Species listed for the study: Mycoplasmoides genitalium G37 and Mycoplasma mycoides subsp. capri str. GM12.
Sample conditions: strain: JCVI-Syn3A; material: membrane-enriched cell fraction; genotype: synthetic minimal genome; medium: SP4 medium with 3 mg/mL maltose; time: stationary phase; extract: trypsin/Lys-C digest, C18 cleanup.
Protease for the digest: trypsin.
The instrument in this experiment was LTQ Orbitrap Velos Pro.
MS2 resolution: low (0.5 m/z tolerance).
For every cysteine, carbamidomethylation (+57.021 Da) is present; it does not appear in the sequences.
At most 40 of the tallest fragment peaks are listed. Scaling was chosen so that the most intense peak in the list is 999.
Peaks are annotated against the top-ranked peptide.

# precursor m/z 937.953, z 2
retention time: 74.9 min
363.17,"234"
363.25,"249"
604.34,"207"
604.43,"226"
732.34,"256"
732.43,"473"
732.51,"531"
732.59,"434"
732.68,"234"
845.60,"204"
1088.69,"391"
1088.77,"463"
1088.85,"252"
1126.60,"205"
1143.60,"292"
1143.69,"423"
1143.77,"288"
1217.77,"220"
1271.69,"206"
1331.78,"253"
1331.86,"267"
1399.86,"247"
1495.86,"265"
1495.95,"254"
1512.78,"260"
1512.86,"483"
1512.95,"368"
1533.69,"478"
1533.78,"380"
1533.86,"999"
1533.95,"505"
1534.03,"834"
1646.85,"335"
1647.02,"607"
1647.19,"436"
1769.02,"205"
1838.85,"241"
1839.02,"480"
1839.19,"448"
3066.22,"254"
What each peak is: 363.25 y3 | 604.43 y5 | 732.51 y6 | 845.60 y7 | 1088.77 y9 | 1217.77 y10 | 1331.86 y11 | 1533.86 y13 | 1647.02 y14 | 1143.69 b10 | 1271.69 b11 | 1399.86 b12 | 1512.86 b13 | 1126.60 b10-NH3 | 1495.86 b13-NH3
Peptide call: DLISDNEDQIQQITDK (prob. 99%)
Explained intensity: 39%
Backbone bonds with an ion: 10 of 15
From protein: Ribosome-recycling factor (frr, P61306)
Protein positions: 148-163
Observed mass: 1873.891 Da
Stretches of unproven order: D1-L2, S4-D5, D8-Q9, T14-K16